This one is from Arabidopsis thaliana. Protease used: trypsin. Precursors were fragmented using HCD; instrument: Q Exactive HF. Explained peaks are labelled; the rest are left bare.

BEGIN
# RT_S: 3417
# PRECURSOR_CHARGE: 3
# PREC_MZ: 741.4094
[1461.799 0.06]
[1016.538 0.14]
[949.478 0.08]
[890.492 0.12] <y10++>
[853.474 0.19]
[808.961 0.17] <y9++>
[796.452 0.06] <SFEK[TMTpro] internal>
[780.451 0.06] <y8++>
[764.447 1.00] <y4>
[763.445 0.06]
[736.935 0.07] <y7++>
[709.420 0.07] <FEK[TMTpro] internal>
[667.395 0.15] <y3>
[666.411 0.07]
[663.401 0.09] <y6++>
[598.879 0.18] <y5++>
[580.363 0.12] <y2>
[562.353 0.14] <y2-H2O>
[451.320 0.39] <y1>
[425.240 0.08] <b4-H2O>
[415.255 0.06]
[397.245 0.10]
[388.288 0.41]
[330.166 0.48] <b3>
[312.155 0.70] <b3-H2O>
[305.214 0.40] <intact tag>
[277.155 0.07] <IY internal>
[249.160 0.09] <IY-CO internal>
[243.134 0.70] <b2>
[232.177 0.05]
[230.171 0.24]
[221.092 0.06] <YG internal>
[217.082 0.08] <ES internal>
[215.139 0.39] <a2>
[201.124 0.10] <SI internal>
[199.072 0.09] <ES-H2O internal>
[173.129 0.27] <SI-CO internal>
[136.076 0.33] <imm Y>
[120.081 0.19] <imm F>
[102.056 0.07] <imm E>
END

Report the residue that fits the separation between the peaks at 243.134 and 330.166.
The spacing comes out at 87.032. That corresponds to serine (S), residue mass 87.032.

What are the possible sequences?
LESIYGSFEK[TMTpro]PSEK[TMTpro] - very high

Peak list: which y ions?
y1, y2, y3, y4, y5, y6, y7, y8, y9 and y10.

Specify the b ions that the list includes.
b2 and b3.

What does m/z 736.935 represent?
m/z 736.935 is due to y7++, that is, the last 7 residues (FEKPSEK), charge 2+.